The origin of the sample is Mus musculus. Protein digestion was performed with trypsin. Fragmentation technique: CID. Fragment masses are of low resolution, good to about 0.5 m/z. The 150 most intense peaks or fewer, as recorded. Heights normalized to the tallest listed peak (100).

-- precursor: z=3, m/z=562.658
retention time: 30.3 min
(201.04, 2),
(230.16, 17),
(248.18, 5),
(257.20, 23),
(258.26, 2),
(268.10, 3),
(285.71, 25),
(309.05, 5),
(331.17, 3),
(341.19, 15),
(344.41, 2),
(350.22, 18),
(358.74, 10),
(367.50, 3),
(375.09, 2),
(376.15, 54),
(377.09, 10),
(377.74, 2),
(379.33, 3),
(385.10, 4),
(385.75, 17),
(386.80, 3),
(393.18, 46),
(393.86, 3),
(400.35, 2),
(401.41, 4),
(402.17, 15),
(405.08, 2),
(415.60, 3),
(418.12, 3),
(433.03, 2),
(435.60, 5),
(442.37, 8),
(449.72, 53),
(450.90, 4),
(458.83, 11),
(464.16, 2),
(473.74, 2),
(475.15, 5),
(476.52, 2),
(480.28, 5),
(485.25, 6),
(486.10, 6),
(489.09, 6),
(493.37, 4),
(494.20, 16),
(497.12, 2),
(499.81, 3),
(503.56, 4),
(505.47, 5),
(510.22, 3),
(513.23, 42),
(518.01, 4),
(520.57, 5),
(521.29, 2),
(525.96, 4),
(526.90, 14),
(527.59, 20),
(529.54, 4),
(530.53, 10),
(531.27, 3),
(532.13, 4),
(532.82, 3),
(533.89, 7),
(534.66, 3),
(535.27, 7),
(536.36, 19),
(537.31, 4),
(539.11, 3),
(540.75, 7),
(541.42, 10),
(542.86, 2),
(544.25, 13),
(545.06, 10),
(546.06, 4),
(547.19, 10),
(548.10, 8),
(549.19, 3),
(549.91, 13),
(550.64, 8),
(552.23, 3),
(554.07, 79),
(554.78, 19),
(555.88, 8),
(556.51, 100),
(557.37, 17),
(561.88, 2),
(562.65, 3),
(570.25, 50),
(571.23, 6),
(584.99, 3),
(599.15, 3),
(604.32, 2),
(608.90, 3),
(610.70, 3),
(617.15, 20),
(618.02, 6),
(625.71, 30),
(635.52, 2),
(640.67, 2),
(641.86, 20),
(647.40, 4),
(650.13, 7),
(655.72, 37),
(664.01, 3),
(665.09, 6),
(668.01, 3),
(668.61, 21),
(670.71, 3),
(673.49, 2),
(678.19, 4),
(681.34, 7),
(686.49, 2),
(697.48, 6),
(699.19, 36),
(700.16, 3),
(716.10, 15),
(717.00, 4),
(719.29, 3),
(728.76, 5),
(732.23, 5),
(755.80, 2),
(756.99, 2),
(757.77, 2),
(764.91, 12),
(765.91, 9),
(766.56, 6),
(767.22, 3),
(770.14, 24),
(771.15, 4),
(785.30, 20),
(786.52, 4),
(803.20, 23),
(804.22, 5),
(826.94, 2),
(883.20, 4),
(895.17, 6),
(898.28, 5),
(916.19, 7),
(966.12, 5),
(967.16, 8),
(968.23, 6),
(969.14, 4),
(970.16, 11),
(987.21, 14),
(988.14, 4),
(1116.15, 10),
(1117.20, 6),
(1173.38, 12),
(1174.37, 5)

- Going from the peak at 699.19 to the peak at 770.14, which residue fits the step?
  The gap comes to 70.95. The residue that fits is alanine (A), residue mass 71.04.

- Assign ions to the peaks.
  {"257.20": "y2++", "285.71": "y3++", "331.17": "b1", "350.22": "y4++", "376.15": "y1", "377.09": "y1 isotope", "385.75": "y5++", "393.18": "b6-H2O++", "402.17": "b6++", "418.12": "b2", "442.37": "y6++", "449.72": "b7-H2O++", "458.83": "b7++", "489.09": "b3", "494.20": "b8++", "513.23": "y2", "549.91": "b9-H2O++", "556.51": "parent-H2O+++", "570.25": "y3", "571.23": "y3 isotope", "617.15": "b4", "618.02": "b4 isotope", "655.72": "b11++", "699.19": "y4", "700.16": "y4 isotope", "716.10": "b5", "717.00": "b5 isotope", "770.14": "y5", "771.15": "y5 isotope", "785.30": "b6-H2O", "803.20": "b6", "804.22": "b6 isotope", "987.21": "b8", "988.14": "b8 isotope", "1173.38": "b10", "1174.37": "b10 isotope"}

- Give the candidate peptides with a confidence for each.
  [TMT6plex]-TSAQVSLAEGHK[TMT6plex]
Confidence in the match: secure